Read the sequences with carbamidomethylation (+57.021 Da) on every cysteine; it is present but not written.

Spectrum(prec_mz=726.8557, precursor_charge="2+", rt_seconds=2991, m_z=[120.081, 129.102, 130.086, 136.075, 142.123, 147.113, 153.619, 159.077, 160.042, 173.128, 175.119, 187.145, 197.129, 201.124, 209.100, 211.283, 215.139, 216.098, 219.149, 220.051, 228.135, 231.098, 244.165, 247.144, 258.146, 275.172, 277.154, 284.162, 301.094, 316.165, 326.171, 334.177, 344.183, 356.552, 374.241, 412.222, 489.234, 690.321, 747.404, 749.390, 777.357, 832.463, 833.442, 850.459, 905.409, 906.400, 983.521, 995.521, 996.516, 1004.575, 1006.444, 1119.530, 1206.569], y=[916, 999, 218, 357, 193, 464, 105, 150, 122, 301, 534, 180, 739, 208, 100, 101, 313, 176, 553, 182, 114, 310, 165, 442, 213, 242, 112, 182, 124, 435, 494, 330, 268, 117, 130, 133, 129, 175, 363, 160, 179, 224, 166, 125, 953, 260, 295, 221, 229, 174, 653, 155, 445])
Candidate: VFSLTGASTGNNER, 99%
Modified residues: none; Elemental formula: C60H97N19O23; Error: -2.5 ppm; Backbone bonds with an ion: 7 of 13; Neutral mass: 1451.697 Da
Fragment assignments: y1 (175.119), y6 (690.321), y7 (777.357), y9 (905.409), y10 (1006.444), y11 (1119.530), y12 (1206.569), b2 (247.144), b3 (334.177), b3-H2O (316.165), a2 (219.149), int GAS (216.098), imm(F) (120.081)

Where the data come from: Sample details: organism: Clostridium kluyveri-dominated enrichment culture; material: cell pellet; medium: mineral medium. Proteins were subjected to digestion with trypsin. Data were collected with HCD fragmentation on Q Exactive.